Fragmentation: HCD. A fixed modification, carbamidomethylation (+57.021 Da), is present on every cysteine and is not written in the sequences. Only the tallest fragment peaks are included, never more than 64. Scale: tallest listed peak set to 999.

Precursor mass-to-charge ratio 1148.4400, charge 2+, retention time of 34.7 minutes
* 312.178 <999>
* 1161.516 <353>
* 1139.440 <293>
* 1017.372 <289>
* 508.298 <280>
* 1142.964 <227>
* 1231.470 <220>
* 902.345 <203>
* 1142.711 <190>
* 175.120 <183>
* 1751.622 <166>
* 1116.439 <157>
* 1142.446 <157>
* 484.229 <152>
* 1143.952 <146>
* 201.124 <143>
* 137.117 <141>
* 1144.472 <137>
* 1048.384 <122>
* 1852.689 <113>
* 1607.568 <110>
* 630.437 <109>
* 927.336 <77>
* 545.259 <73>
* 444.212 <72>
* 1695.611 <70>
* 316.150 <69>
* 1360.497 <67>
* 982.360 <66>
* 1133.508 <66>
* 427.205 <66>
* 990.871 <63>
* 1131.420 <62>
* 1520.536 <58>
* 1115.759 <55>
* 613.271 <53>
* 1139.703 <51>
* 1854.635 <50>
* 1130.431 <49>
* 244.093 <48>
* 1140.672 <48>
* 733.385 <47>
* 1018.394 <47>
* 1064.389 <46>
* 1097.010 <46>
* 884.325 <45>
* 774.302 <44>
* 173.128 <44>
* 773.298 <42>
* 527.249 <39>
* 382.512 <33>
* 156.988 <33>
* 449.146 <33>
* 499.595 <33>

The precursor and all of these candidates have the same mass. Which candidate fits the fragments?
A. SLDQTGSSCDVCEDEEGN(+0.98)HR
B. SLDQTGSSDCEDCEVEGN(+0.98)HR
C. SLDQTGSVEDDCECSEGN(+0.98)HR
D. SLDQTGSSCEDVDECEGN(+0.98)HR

D (SLDQTGSSCEDVDECEGN(+0.98)HR).

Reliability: 99%
Explained peaks: 312.18 (y2) | 1139.44 (p-H2O 2+) | 1017.37 (y8) | 1231.47 (y10) | 902.35 (y7) | 175.12 (y1) | 1751.62 (y15) | 1116.44 (y9) | 484.23 (y4) | 201.12 (b2) | 1048.38 (y18 2+) | 1852.69 (y16) | 1607.57 (y13) | 545.26 (b5) | 444.21 (b4) | 316.15 (b3) | 1360.50 (y11) | 982.36 (y17-NH3 2+) | 427.21 (y3) | 990.87 (y17 2+) | 1520.54 (y12) | 613.27 (y5) | 244.09 (internal DQ) | 884.33 (y7-H2O) | 173.13 (a2) | 773.30 (y6) | 527.25 (b5-H2O)